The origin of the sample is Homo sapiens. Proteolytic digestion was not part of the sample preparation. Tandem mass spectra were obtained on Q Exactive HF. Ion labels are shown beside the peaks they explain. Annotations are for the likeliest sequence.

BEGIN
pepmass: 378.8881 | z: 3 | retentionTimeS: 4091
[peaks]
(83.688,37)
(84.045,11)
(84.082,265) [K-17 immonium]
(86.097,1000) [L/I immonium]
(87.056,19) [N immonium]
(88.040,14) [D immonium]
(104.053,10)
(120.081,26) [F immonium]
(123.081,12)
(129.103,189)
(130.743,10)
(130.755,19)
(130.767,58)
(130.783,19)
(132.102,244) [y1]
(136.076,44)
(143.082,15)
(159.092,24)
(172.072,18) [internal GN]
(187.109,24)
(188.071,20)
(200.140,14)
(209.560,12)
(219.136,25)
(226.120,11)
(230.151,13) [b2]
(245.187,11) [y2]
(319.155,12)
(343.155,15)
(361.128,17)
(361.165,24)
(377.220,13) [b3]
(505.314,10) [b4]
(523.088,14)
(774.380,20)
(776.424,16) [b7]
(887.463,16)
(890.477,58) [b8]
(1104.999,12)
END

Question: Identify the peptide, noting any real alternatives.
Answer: KTFKDVGNLL (99%)